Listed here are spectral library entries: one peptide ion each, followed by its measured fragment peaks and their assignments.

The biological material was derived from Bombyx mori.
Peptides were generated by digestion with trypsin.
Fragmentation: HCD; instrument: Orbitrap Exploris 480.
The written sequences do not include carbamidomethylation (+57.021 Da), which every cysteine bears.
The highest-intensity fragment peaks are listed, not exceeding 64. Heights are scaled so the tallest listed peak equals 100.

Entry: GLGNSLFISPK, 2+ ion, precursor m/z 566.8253
120.082,100%[imm(F)] 129.103,12%[y(1)-H2O] 130.087,5%[y(1)-NH3] 136.077,38% 143.119,54%[a(2)]
147.114,9%[y(1)] 158.094,6% 171.114,14%[b(2)] 175.120,26% 197.130,5%
199.182,6% 215.141,5% 219.151,40% 232.142,3% 233.166,17%
243.135,4% 244.167,16%[y(2)] 247.146,24% 249.125,5% 249.161,6%
261.160,8% 271.179,4% 272.137,6% 277.120,9% 279.099,4%
283.145,3% 289.164,27% 322.191,4% 331.200,21%[y(3)] 376.189,10%
391.680,4% 400.194,7% 404.192,9% 435.275,3% 444.287,5%[y(4)]
451.272,10% 452.224,13% 517.277,14% 549.278,4% 591.355,11%[y(5)]
628.309,3% 646.320,30% 669.267,12% 670.270,18% 686.292,4%
696.353,4% 704.441,6%[y(6)] 714.290,12% 720.389,3% 728.378,26%
759.405,32% 791.473,7%[y(7)] 799.380,14% 827.374,9% 870.435,10%
871.418,7% 875.448,9% 888.449,44% 905.520,3%[y(8)] 945.514,5%[y(9)-NH3]
946.455,7% 962.539,16%[y(9)] 974.443,4% 1035.519,11%
Probability correct: 0.99

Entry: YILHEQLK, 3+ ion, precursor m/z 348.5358
110.072,12%[imm(H)] 115.051,4% 119.050,7% 120.082,32% 128.108,2%
129.103,21%[y(1)-H2O] 130.087,16%[y(1)-NH3] 131.082,5% 136.077,100%[imm(Y)] 139.088,7%
147.045,4% 147.114,26%[y(1)] 157.062,16% 166.062,2% 167.083,2%
175.072,9% 175.090,6% 175.120,8% 185.093,16% 199.182,5%
203.068,8% 203.087,2% 207.115,2% 216.137,5% 219.115,3%
220.637,2% 221.644,3% 230.083,30% 232.142,5% 233.141,3%
233.170,4% 234.147,23% 235.110,3% 244.167,2% 246.158,5%
247.109,49% 249.161,6%[a(2)] 251.150,4% 256.155,2% 260.198,4%[y(2)]
261.162,3% 263.104,3% 278.156,2% 302.150,2% 327.684,10%[y(5)^2]
331.142,3% 338.138,2% 339.703,2% 345.227,4% 361.184,3%
377.159,3%[internal HEQ-H2O] 384.227,4%[y(6)^2] 395.170,3%[internal HEQ] 419.244,2% 437.206,6%
442.283,2% 494.300,11% 508.255,3%[internal LHEQ] 517.303,5%[y(4)] 533.312,4%
539.299,5% 548.269,3% 609.327,5% 654.362,7%[y(5)]
Probability correct: 0.98

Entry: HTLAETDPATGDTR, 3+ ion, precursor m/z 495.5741
155.083,15% 157.135,100% 158.094,22%[y(1)-NH3] 159.094,15% 169.098,14%
173.130,12% 175.089,17% 175.120,60%[y(1)] 185.130,42% 185.165,20%
191.086,61% 193.080,26% 199.182,14% 219.080,14% 232.142,93%
239.116,32%[b(2)] 253.094,11% 262.141,12% 276.169,90%[y(2)] 324.151,15%
347.170,24% 350.175,9%[y(7)-H2O^2] 352.201,9%[b(3)] 359.182,12%[y(7)^2] 376.167,12%
376.665,19% 377.166,27% 391.191,14%[y(3)] 402.198,15% 423.239,24%[b(4)]
448.217,21%[y(4)] 486.725,24% 510.234,14% 549.267,46%[y(5)] 552.283,19%[b(5)]
567.257,34%[y(11)^2] 575.308,12% 576.309,12% 602.291,13%[y(6)-H2O] 620.308,28%[y(6)]
635.318,11%[b(6)-H2O] 665.332,17% 666.337,20% 690.345,11% 691.340,14%
717.359,35%[y(7)] 750.348,20%[b(7)-H2O] 751.323,27% 753.325,41% 763.364,20%
768.357,43%[b(7)] 769.347,19% 770.333,16% 771.338,23% 776.374,15%
777.374,19% 804.381,12% 805.383,45% 824.368,12% 834.353,15%
842.363,15% 851.351,10% 852.364,13% 876.430,9%
Probability correct: 0.99